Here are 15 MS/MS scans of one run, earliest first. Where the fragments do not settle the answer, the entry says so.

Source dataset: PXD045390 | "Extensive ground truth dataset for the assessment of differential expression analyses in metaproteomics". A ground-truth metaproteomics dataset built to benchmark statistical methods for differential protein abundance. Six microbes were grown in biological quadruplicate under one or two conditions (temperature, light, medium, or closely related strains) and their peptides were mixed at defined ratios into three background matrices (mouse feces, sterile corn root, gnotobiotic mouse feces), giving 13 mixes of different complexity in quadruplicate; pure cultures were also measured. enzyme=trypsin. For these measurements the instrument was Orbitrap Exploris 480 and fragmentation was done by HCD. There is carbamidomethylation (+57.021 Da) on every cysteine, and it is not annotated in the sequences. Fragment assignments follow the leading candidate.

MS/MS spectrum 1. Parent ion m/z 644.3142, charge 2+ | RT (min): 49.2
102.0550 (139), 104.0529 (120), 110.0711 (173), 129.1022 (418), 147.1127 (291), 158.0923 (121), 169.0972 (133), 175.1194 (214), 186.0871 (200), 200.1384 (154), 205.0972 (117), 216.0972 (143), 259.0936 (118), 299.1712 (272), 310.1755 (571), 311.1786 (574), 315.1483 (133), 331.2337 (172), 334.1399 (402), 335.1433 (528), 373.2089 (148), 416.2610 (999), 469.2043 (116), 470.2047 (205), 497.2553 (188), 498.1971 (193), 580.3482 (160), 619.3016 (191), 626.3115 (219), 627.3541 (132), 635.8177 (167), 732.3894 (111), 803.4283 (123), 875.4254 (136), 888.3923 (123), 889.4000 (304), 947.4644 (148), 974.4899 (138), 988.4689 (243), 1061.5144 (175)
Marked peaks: nothing assigned
Candidates, best first: unassigned

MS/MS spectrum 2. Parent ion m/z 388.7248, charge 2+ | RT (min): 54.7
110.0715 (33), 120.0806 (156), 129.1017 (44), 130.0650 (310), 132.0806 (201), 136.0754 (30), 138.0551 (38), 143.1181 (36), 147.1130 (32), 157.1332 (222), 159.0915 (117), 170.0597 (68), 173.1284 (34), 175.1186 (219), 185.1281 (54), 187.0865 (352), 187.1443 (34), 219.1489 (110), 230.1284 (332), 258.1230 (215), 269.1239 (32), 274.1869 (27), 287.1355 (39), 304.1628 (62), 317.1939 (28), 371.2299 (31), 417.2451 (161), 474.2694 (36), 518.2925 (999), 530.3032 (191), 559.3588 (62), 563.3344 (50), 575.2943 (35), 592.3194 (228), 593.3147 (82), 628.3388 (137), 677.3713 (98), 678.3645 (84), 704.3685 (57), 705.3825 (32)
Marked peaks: [(175.12, "y1"), (530.30, "y5"), (120.08, "imm F"), (219.15, "a2"), (677.37, "y6"), (304.16, "b3")]
Candidates, best first:
1) VFGANLR, favoured

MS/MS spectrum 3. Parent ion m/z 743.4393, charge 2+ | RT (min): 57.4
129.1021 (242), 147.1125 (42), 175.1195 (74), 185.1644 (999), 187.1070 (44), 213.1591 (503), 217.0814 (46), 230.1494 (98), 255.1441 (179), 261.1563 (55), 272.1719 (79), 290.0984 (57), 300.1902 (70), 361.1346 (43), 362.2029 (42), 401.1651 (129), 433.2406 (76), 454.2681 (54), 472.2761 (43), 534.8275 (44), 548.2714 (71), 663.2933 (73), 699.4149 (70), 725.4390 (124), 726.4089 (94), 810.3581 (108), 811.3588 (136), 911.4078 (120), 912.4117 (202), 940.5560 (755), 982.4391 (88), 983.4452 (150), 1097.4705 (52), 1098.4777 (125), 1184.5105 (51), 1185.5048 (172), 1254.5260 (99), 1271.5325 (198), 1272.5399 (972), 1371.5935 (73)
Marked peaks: nothing assigned
Candidates, best first: not identified
Seems to contain ions of: IVSSDATFDDATNK (2+), giving y1 147.11, b2 213.16, y2 261.16, b3 300.19, y3 362.20, y4 433.24, y5 548.27, y6 663.29, y7 810.36, y8 911.41, y10 1097.47, y11 1184.51, y12 1271.53

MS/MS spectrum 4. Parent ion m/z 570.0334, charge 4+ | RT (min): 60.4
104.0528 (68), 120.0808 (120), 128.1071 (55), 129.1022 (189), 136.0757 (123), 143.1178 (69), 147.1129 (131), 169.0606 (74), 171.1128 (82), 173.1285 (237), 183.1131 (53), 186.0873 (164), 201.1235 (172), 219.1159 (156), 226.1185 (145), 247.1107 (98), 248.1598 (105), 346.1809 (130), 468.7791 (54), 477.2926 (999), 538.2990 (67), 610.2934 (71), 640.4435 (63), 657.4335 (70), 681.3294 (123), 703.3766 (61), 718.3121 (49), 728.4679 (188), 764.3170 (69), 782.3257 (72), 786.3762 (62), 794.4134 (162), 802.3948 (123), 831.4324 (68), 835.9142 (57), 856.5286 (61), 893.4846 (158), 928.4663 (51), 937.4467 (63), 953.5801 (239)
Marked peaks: nothing assigned
Candidates, best first: no reliable match
Seems to contain ions of: ANPQAVQALVK (2+), giving y1 147.11, b2 186.09, y6 657.43, y7 728.47, y8 856.53, b9 893.48, y9 953.58

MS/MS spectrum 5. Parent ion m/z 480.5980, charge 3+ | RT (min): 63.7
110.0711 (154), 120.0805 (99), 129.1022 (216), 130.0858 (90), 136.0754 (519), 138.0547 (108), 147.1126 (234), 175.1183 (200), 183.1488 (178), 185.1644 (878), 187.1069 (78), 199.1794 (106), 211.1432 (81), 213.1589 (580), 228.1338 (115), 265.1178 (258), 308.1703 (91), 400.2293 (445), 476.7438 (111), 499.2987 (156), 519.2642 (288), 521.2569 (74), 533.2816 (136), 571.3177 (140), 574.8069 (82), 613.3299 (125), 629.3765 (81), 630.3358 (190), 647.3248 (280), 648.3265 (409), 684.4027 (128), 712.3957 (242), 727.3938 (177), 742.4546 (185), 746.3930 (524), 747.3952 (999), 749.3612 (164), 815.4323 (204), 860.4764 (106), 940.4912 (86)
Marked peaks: nothing assigned
Candidates, best first: none found

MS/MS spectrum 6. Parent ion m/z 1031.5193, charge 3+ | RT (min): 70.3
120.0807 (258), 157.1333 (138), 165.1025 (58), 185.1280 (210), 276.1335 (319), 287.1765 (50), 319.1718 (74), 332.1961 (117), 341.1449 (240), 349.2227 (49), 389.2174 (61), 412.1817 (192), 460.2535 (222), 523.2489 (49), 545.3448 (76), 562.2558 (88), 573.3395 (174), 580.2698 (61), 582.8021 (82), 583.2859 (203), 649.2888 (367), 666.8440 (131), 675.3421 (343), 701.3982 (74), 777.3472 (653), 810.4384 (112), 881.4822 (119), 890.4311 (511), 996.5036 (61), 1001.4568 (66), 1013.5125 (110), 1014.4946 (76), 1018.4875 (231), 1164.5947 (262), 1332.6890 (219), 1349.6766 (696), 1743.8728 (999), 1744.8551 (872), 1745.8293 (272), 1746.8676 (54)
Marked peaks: nothing assigned
Candidates, best first: no reliable match

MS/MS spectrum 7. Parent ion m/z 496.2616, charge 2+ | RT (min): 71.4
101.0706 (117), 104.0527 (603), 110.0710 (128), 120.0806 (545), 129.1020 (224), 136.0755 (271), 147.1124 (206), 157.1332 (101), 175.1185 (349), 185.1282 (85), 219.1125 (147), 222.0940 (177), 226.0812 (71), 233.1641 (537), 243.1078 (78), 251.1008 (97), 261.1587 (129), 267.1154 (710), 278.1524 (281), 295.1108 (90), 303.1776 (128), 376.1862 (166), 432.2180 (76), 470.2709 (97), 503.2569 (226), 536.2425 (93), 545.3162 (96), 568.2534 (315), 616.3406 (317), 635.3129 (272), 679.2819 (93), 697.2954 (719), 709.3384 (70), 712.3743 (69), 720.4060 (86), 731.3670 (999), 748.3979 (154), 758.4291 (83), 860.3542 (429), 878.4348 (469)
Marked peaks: [(731.37, "y6"), (120.08, "imm F"), (233.16, "a2"), (878.43, "y7"), (175.12, "y1"), (616.34, "y5"), (503.26, "y4"), (376.19, "b3"), (261.16, "b2"), (303.18, "y2"), (101.07, "imm Q"), (432.22, "y3")]
Candidates, best first:
1) IFDLAEQR, secure
Calculated mass: 990.5134 Da; Order not fixed by the main ion series: none

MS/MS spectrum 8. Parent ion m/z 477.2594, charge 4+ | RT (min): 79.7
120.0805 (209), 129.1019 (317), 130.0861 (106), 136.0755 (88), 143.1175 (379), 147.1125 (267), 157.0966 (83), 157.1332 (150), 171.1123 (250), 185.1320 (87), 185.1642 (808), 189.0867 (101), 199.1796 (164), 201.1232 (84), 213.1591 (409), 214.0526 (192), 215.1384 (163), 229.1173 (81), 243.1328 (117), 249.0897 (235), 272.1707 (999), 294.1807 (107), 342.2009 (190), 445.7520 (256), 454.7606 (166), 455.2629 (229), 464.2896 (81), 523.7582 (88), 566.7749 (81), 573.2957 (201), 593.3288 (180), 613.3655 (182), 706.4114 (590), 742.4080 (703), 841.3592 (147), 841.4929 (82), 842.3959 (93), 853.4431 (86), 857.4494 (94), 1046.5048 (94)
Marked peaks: nothing assigned
Candidates, best first: none found

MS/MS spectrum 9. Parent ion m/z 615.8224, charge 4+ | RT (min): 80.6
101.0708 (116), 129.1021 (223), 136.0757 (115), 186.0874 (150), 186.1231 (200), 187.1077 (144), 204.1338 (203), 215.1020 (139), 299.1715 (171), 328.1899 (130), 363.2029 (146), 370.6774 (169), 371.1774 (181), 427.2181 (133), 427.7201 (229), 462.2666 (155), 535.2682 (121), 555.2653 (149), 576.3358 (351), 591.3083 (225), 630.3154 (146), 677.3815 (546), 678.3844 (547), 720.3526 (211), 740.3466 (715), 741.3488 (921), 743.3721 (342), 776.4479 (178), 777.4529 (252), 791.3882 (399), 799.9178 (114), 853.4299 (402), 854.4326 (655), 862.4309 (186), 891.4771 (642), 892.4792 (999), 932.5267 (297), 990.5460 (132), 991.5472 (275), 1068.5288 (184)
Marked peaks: [(791.39, "y7"), (743.37, "b14++"), (591.31, "y5"), (720.35, "y6"), (862.43, "y8"), (462.27, "y4"), (363.20, "y3"), (136.08, "imm Y"), (799.92, "b15++")]
Candidates, best first:
1) AAGKPPKYDGLCLNLAAEEVTSR, probable
Calculated mass: 2459.2479 Da; Order not fixed by the main ion series: A1-N14, T21-R23
Probably mixed in: AGHFAAGQLVDVTGTTIGK (3+), giving y2 204.13, b6 555.27, y6 576.34, y7 677.38, b8 740.35, y8 776.45, b9 853.43, y9 891.48, y10 990.55

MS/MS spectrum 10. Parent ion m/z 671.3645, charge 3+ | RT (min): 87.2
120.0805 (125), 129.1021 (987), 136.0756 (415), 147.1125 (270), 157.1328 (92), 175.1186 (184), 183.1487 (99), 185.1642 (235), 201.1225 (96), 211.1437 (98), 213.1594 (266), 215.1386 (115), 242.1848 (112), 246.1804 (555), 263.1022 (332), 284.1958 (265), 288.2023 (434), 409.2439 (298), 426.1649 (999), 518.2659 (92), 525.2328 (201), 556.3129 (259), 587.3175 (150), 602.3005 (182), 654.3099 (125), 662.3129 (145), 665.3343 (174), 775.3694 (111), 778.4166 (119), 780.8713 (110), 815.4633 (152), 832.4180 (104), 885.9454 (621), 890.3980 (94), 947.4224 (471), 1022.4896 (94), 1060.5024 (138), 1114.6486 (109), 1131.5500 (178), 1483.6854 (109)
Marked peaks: [(885.95, "y15++"), (288.20, "y2"), (175.12, "y1"), (602.30, "y10++"), (242.18, "b2"), (780.87, "y13++")]
Candidates, best first:
1) KLPLLEDIRDESAEDIR, probable
Calculated mass: 2011.0586 Da; Order not fixed by the main ion series: K1-L2, P3-L4, L5-D7, I8-D15
Probably mixed in: VLAIGDGMPTDVR (2+), giving b2 213.16, b3 284.20, y5 587.32, y7 775.37, y8 890.40, y9 947.42, y10 1060.50, y11 1131.55

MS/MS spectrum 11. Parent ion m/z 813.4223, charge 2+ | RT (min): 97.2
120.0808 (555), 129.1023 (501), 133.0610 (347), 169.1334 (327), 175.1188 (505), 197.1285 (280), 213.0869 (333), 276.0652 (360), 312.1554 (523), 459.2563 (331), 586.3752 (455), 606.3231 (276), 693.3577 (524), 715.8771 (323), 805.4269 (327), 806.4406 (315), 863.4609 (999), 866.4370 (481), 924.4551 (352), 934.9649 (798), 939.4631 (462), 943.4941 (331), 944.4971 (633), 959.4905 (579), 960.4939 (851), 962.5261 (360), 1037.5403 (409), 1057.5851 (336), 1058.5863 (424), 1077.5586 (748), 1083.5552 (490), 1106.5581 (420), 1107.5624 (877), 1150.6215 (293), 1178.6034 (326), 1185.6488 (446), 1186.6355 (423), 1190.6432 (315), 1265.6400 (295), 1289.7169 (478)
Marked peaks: [(959.49, "y9"), (120.08, "imm F"), (175.12, "y1"), (1106.56, "y10"), (197.13, "b2-H2O")]
Candidates, best first:
1) LTFSAFGSAVNEVQR, uncertain
Probably mixed in: ANKGNTGPQAPDVIDVGLSFGPSAK (3+), giving y5 459.26, y6 606.32, y7 693.36, y8 806.44, y9 863.46, b10 939.46, y10 962.53, y11 1077.56, y12 1190.64, y13 1289.72

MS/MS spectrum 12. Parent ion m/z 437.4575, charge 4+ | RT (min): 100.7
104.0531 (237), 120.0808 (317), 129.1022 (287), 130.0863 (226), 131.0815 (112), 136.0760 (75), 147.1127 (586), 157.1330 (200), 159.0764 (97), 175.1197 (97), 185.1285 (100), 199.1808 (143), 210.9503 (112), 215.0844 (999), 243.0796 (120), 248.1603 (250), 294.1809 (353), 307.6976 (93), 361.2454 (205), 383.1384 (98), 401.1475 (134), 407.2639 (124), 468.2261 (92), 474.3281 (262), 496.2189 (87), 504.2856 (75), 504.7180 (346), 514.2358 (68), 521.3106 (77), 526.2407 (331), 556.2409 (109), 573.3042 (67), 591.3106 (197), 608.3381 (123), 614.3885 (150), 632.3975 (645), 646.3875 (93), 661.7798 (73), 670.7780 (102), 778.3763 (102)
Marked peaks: nothing assigned
Candidates, best first: no reliable match

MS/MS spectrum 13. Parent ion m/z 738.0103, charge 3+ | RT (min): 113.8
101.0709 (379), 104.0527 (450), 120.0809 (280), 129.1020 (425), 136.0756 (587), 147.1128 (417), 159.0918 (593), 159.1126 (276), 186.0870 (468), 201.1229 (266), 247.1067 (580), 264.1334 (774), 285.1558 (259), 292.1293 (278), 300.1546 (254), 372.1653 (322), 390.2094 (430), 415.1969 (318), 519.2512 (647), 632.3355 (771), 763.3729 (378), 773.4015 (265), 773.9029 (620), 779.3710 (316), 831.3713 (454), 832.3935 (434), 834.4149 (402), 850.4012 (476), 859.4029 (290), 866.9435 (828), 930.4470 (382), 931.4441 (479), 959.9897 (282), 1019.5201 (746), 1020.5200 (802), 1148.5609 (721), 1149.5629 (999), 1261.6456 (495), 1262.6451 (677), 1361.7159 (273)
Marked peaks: [(632.34, "y6"), (519.25, "y5"), (850.40, "y8"), (104.05, "imm M"), (832.39, "y8-H2O"), (390.21, "y4"), (779.37, "y7"), (859.40, "b8")]
Candidates, best first:
1) MKDLNAADVEGAM[Oxidation]AM[Oxidation]IEGSAR, favoured
2) M[Oxidation]KDLNAADVEGAM[Oxidation]AMIEGSAR, outside chance
The doubt is over which residue is modified.
Organism: Rhizobium leguminosarum

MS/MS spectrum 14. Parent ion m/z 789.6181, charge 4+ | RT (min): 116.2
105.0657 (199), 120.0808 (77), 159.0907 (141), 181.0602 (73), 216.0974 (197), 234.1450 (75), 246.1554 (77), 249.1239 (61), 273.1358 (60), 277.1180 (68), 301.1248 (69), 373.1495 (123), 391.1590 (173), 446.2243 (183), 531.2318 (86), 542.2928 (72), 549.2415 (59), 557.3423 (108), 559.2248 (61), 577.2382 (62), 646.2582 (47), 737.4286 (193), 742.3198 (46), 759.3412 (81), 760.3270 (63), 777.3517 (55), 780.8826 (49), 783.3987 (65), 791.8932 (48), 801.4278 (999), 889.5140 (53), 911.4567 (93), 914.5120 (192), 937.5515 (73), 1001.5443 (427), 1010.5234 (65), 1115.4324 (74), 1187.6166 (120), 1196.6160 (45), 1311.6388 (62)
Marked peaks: nothing assigned
Candidates, best first: unidentified
Seems to contain ions of: EFNWSLPM[Oxidation]PTIAR (2+), giving y2 246.16, b2 277.12, b3 391.16, y5 557.34, b4 577.24, b6 777.35, y7 801.43, y8 914.51, y9 1001.54, y10 1187.62

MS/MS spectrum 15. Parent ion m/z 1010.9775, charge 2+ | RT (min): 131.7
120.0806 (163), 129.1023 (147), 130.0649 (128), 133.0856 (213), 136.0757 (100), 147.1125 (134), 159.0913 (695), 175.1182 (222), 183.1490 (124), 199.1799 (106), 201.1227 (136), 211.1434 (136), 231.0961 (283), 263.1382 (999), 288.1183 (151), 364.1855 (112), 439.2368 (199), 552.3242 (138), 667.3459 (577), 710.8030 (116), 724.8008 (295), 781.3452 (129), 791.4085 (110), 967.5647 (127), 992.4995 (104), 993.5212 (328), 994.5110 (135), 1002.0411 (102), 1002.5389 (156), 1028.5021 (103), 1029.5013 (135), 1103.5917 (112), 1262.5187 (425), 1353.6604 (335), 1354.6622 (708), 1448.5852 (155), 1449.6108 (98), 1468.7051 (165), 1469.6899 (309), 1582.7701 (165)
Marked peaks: [(159.09, "imm W"), (1262.52, "b11"), (1002.54, "y9"), (1448.59, "b12")]
Candidates, best first:
1) ELGVQTM[Oxidation]DEDQWLALISG, uncertain